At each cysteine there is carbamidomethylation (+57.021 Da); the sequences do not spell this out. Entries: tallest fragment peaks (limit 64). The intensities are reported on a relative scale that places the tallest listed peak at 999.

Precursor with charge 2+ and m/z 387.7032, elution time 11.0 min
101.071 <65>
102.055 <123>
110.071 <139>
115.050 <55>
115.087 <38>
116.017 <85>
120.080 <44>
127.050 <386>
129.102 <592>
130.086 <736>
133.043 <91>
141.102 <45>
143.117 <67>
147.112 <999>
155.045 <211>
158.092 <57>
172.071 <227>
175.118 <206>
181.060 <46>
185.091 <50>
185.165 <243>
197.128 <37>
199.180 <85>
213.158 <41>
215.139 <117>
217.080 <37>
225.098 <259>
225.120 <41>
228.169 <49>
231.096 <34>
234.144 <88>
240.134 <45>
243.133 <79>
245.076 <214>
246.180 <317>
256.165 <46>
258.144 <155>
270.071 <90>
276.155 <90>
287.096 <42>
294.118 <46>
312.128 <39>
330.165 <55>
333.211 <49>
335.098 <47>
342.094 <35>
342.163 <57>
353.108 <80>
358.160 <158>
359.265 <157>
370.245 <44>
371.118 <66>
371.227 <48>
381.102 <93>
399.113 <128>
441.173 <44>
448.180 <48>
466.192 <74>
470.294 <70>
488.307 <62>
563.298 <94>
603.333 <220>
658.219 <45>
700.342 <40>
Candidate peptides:
  GNDELVK: near certain, 99%
Modifications: none
Elemental formula: C32H55N9O13
Calculated mass: 773.3919 Da
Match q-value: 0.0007
Protein match: Condensin complex subunit 1 (NCAPD2, Q15021)
Taxon: Homo sapiens
Annotation: imm. E (102.055) | y1-18 (129.102) | y1-17 (130.086) | y1 (147.112) | b2-17 (155.045) | b2 (172.071) | internal LV-28 (185.165) | internal LV (213.158) | internal EL-28 (215.139) | internal DE-28 (217.080) | y2-18 (228.169) | internal EL (243.133) | internal DE (245.076) | y2 (246.180) | b3-17 (270.071) | b3 (287.096) | internal DEL (358.160) | y3 (359.265) | b4-17 (399.113) | y4-18 (470.294) | y4 (488.307) | y5 (603.333)

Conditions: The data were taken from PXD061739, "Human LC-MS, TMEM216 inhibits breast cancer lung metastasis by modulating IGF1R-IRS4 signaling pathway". The origin of the sample is Homo sapiens. The proteins underwent trypsin digestion. Spectra were acquired by HCD fragmentation; the instrument was Q Exactive.